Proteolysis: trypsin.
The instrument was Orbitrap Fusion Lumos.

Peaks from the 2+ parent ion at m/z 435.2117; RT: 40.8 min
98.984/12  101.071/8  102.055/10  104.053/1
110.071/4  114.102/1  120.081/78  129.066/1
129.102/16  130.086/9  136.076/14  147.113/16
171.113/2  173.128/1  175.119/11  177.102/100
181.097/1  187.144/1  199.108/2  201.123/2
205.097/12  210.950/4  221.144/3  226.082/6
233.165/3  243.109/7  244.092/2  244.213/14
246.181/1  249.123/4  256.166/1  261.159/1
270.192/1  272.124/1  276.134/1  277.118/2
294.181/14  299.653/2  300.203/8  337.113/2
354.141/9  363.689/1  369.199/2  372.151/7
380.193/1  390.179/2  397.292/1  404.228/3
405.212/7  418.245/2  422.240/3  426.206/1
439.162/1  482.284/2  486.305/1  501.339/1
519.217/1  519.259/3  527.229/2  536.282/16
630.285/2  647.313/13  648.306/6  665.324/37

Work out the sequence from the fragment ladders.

Precursor neutral mass is 868.409 Da (m/z 435.2117, charge state 2+).

Reading from the C-terminal end, the y series starts at water plus a proton (19.018):
y1 147.113: +128.095 = K
y2 294.181: +147.068 = F
y3 422.240: +128.059 = Q
y4 536.282: +114.042 = N
y5 665.324: +129.042 = E
Delta (MH+ - last y): 204.09 = maybe F + G; order not shown

Partial sequence: [204.09]ENQFK.

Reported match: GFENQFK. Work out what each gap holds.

- GF: calculated 204.090, observed 204.09
Whole peptide: calculated 868.408 Da, measured 868.409.

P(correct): 99%
Identified fragments:
147.113 → y(1)+
294.181 → y(2)+
422.240 → y(3)+
536.282 → y(4)+
665.324 → y(5)+
205.097 → b(2)+
129.102 → y(1)-H2O+
130.086 → y(1)-NH3+
404.228 → y(3)-H2O+
405.212 → y(3)-NH3+
519.259 → y(4)-NH3+
647.313 → y(5)-H2O+
177.102 → a(2)+
426.206 → precursor-H2O++
226.082 → EN-H2O internal
243.109 → NQ internal
244.092 → EN internal
249.123 → FE-CO internal
276.134 → QF internal
277.118 → FE internal
354.141 → ENQ-H2O internal
372.151 → ENQ internal
390.179 → NQF internal
519.217 → FENQ internal
101.071 → Imm-Q
102.055 → Imm-E
120.081 → Imm-F